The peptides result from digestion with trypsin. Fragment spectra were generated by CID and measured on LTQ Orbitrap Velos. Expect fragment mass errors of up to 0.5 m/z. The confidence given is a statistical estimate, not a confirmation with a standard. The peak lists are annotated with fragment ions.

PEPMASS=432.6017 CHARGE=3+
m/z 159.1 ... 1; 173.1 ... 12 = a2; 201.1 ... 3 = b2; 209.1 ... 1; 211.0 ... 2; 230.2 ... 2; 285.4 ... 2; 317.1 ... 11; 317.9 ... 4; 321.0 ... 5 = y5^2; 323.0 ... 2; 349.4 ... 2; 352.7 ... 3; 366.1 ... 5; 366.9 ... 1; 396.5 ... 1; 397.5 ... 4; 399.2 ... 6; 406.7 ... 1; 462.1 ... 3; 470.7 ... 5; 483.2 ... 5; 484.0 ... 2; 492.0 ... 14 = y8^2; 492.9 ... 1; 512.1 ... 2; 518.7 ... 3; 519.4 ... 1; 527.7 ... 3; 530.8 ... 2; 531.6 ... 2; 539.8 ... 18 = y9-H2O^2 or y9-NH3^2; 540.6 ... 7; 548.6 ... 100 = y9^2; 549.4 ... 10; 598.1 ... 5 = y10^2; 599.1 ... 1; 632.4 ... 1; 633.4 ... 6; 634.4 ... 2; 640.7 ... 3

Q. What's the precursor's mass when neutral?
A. From (m/z − 1.00728) × 3 we get 1294.783 Da.

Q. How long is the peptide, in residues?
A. Number of residues: 11.

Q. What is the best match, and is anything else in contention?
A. TVLEGRPIRVR
Estimated probability: 0.99

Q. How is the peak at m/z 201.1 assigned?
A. m/z 201.1: b2, the first 2 residues (TV), charge 1+.